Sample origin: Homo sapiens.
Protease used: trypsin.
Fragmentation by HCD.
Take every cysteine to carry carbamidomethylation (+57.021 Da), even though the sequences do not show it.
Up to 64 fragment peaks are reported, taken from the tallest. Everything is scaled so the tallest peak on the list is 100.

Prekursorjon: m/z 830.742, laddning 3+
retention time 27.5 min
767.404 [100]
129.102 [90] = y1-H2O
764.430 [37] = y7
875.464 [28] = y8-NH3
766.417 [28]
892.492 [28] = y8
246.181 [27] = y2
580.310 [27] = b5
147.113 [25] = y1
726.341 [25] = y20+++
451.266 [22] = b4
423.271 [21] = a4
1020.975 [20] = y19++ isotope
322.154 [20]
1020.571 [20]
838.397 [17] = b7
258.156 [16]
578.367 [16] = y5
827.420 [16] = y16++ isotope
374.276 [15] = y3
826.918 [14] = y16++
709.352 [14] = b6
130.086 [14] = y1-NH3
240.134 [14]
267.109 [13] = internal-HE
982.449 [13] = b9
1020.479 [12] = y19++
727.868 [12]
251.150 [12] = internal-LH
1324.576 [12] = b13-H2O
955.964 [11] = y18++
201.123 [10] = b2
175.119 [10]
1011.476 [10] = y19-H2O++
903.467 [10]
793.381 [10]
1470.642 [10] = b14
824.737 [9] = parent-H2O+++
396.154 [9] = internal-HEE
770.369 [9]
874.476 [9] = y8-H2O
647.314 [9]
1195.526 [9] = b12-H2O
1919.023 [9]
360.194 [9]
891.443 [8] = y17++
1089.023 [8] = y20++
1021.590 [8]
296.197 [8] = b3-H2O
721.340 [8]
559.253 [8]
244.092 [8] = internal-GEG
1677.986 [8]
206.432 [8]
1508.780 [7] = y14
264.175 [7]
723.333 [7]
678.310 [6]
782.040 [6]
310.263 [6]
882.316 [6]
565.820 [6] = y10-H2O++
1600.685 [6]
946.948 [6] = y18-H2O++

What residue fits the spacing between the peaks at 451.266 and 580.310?
The two peaks differ by 129.044; this matches glutamate (E), residue mass 129.043.

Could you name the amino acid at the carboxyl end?
K, that is, lysine.

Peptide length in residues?
Its length is 23 residues.

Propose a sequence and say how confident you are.
LSLHEEEGSSGSEQKQGEGFKVK
Match probability: 0.99